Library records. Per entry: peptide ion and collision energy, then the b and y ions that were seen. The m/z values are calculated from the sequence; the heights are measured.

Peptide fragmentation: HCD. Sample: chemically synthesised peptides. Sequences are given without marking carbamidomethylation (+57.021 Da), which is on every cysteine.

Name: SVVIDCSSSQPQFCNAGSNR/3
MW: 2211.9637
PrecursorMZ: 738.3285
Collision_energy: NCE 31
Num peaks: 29
175.119 26 y1
187.108 76 b2
286.176 63 b3
289.162 14 y2
376.194 6 y3
389.667 1 y7 2+
399.260 4 b4
433.215 41 y4
463.201 14 y8 2+
504.252 18 y5
514.287 4 b5
575.757 47 y10 2+
618.295 48 y6
639.786 11 y11 2+
674.318 29 b6
761.350 6 b7
770.334 1 y14 2+
778.326 53 y7
848.382 6 b8
925.394 100 y8
964.405 3 y17 2+
1053.453 16 y9
1063.472 11 b10
1063.473 11 y19 2+
1150.506 66 y10
1160.525 3 b11
1278.564 10 y11
1365.596 5 y12
1539.661 3 y14

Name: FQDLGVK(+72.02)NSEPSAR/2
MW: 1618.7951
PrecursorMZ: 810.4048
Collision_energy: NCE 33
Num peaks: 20
175.119 12 y1
246.156 2 y2
276.134 30 b2
333.188 2 y3
391.161 56 b3
430.241 63 y4
480.741 2 y8 2+
504.245 2 b4
559.283 9 y5
561.267 3 b5
615.328 3 y11 2+
646.315 16 y6
660.335 3 b6
760.358 43 y7
960.474 76 y8
1059.543 23 y9
1116.564 100 y10
1229.648 27 y11
1344.675 62 y12
1472.734 1 y13

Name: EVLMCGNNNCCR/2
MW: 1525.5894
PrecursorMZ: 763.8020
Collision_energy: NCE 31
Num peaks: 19
175.119 48 y1
229.118 91 b2
335.150 9 y2
342.202 44 b3
419.158 1 y6 2+
473.243 3 b4
495.180 16 y3
527.684 19 y8 2+
593.204 11 y9 2+
609.223 20 y4
649.746 2 y10 2+
699.281 1 y11 2+
723.266 16 y5
837.309 22 y6
894.331 63 y7
918.381 1 b8
1054.361 100 y8
1185.402 49 y9
1298.486 20 y10

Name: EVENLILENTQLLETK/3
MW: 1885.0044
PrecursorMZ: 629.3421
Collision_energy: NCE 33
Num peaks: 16
147.113 61 y1
229.118 23 b2
248.160 68 y2
358.161 11 b3
377.203 35 y3
472.204 16 b4
490.287 47 y4
585.288 53 b5
603.371 100 y5
698.372 22 b6
731.430 34 y6
832.477 22 y7
940.499 7 b8
946.520 43 y8
1075.563 29 y9
1188.647 27 y10

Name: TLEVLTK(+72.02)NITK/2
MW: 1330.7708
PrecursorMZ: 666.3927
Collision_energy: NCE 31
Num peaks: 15
147.113 56 y1
215.139 100 b2
248.160 13 y2
344.182 63 b3
361.245 2 y3
443.250 20 b4
475.287 22 y4
494.806 1 y8 2+
556.334 3 b5
675.404 17 y5
776.451 43 y6
889.535 59 y7
988.604 38 y8
1084.625 1 b9
1117.646 35 y9

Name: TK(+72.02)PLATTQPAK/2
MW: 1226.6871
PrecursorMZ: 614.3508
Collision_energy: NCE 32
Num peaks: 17
147.113 15 y1
218.150 1 y2
302.171 41 b2
315.203 15 y3
399.224 1 b3
415.243 1 y8 2+
443.261 2 y4
463.769 24 y9 2+
512.308 1 b4
544.309 2 y5
563.827 1 y10 2+
583.345 1 b5
645.357 9 y6
684.393 1 b6
716.394 15 y7
829.478 9 y8
926.531 100 y9

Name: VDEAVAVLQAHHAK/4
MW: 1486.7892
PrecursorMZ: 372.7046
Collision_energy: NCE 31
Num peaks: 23
147.113 100 y1
215.103 37 b2
218.150 17 y2
246.638 2 y4 2+
301.843 1 y8 3+
325.523 5 y9 3+
344.145 29 b3
346.185 34 y6 2+
355.209 58 y3
402.727 82 y7 2+
415.182 60 b4
452.262 44 y8 2+
487.780 32 y9 2+
492.268 5 y4
514.251 17 b5
537.314 6 y10 2+
563.305 27 y5
572.833 6 y11 2+
585.288 5 b6
684.356 1 b7
691.363 22 y6
804.448 14 y7
974.553 1 y9

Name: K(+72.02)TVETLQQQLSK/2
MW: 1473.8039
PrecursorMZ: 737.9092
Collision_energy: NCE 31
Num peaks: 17
147.113 63 y1
234.145 49 y2
302.171 90 b2
401.239 52 b3
475.287 15 y4
530.282 31 b4
587.327 7 y10 2+
603.346 37 y5
621.340 4 b10 2+
631.330 4 b5
731.405 57 y6
844.489 35 y7
872.472 2 b7
945.536 40 y8
1074.579 75 y9
1173.647 100 y10
1274.695 21 y11

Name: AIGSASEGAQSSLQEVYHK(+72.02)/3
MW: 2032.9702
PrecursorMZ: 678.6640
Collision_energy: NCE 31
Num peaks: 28
110.071 30 y1 2+
185.128 100 b2
242.150 19 b3
329.182 13 b4
374.187 1 y5 2+
487.251 2 b6
581.791 3 y9 2+
616.294 8 b7
645.820 2 y10 2+
681.338 5 y11 2+
709.849 13 y12 2+
747.367 16 y5
774.370 8 y13 2+
817.886 11 y14 2+
853.405 5 y15 2+
875.426 8 y6
896.921 1 y16 2+
908.429 2 b18 2+
925.432 27 y17 2+
959.443 2 b11
981.974 3 y18 2+
1046.475 2 b12
1075.542 7 y8
1162.574 19 y9
1290.632 4 y10
1418.691 5 y12
1547.734 1 y13
1634.766 1 y14

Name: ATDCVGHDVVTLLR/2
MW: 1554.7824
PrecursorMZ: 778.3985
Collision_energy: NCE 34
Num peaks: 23
173.092 14 b2
175.119 64 y1
288.119 13 b3
288.203 9 y2
401.287 8 y3
448.150 15 b4
476.782 8 y8 2+
502.335 16 y4
505.293 13 y9 2+
547.218 3 b5
554.827 4 y10 2+
601.403 17 y5
634.843 6 y11 2+
692.356 3 y12 2+
700.472 26 y6
741.298 5 b7
815.499 42 y7
856.325 7 b8
952.557 23 y8
955.394 4 b9
1009.579 100 y9
1108.647 11 y10
1383.705 4 y12

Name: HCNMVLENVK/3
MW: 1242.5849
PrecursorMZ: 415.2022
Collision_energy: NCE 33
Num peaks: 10
147.113 45 y1
246.181 17 y2
298.097 28 b2
360.224 21 y3
412.140 100 b3
489.267 23 y4
543.180 52 b4
602.351 64 y5
642.249 6 b5
701.419 8 y6

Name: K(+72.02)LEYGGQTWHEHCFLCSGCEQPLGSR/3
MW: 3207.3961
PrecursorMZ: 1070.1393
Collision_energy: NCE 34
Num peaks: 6
175.119 51 y1
314.207 100 b2
319.172 31 y3
443.250 89 b3
529.309 60 y5
657.368 31 y6

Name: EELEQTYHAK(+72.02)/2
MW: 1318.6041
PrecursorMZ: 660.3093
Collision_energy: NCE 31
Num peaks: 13
110.071 49 imm H
219.134 23 y1
259.092 100 b2
290.171 19 y2
410.203 3 y6 2+
427.230 33 y3
590.293 21 y4
691.341 19 y5
730.325 9 b6
819.400 23 y6
948.442 28 y7
1061.526 16 y8
1101.485 1 b9

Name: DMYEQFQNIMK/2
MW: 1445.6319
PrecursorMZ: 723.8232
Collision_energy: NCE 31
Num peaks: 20
147.113 81 y1
247.075 100 b2
278.153 52 y2
317.173 2 y5 2+
391.237 5 y3
410.138 24 b3
454.737 3 y7 2+
505.280 31 y4
519.258 1 y8 2+
539.181 5 b4
600.790 1 y9 2+
633.339 21 y5
666.310 4 y10 2+
667.239 1 b5
780.407 66 y6
814.308 2 b6
908.466 43 y7
1037.508 60 y8
1169.493 3 b9
1200.572 21 y9